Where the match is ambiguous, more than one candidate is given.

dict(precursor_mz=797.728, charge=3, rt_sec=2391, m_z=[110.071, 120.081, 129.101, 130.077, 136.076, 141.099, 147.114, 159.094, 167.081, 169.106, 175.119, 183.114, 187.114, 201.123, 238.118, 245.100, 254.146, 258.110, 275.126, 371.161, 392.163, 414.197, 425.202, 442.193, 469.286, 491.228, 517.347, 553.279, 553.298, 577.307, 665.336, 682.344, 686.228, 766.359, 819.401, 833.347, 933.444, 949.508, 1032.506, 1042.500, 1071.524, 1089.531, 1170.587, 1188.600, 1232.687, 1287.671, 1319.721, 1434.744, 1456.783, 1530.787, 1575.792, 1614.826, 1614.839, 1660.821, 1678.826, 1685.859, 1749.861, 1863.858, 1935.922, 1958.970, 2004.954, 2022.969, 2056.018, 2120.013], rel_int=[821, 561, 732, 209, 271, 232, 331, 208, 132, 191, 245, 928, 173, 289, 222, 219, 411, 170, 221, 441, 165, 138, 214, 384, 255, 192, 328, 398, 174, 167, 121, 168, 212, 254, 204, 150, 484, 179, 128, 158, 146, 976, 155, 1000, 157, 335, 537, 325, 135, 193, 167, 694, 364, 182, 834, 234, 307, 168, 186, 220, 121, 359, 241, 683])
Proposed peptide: ISAPSADAPM[+15.9949]FVVGVNHEKYDK
Estimated confidence: 0.80
Runners-up: ISAPSADAP[+15.9949]MFVVGVNHEKYDK (confidence 0.20)
The peaks do not settle the modification site.
Marked peaks (best match): 110.071 imm. H, 120.081 imm. F, 129.101 y1-H2O, 136.076 imm. Y, 147.114 y1, 183.114 b2-H2O, 201.123 b2, 254.146 b3-H2O, 258.110 internal ADA, 392.163 internal PM[+15.9949]F, 425.202 y3, 442.193 internal PSADA, 553.298 y4, 682.344 y5, 819.401 y6, 933.444 y7, 1032.506 y8, 1071.524 y9-H2O, 1089.531 y9, 1170.587 y10-H2O, 1188.600 y10, 1287.671 y11, 1434.744 y12, 1614.826 y14-CH4SO, 1660.821 y14-H2O, 1678.826 y14, 1685.859 y15-CH4SO, 1749.861 y15, 1935.922 y17, 1958.970 y18-CH4SO, 2004.954 y18-H2O, 2022.969 y18, 2056.018 y19-CH4SO, 2120.013 y19

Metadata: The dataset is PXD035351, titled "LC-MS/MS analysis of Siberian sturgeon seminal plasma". The sample was sourced from Acipenser baerii. The sample: material: seminal plasma; treatment: LH-RH injection. Enzyme: trypsin. Source instrument: Orbitrap Exploris 480.